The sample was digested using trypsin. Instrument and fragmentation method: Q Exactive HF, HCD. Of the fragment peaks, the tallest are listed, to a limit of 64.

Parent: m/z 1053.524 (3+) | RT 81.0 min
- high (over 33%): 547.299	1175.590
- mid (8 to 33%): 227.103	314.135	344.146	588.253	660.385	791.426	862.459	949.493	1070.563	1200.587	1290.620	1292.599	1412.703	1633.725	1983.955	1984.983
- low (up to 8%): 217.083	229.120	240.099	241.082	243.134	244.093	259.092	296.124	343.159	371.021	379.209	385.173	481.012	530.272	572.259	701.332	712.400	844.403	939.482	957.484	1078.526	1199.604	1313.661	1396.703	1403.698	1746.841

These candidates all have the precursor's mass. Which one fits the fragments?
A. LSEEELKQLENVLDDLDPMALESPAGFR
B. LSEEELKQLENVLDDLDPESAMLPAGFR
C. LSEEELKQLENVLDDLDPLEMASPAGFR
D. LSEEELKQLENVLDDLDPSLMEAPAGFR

Which one? B, LSEEELKQLENVLDDLDPESAMLPAGFR. Count of matched b and y ions: 16 for A, 20 for B, 16 for C and 16 for D.

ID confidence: almost certain, 98%
Matched peaks: 1175.590: y11, 547.299: y5, 949.493: y9, 1290.620: y12, 660.385: y6, 791.426: y7, 862.459: y8, 344.146: internal LDD, 1983.955: b17, 1070.563: b9, 227.103: internal PE, 1412.703: b12, 314.135: internal PES, 588.253: b5, 1633.725: y15, 1078.526: y10, 957.484: b8, 229.120: internal LD, 243.134: internal EL, 701.332: b6, 1199.604: b10, 379.209: y3, 343.159: internal ENV, 385.173: internal PESA, 1746.841: y16, 1313.661: b11, 296.124: internal PES-18, 1403.698: y13, 530.272: y5-17, 939.482: b8-18, 217.083: internal SE, 259.092: internal EE, 241.082: internal EE-18, 244.093: internal EN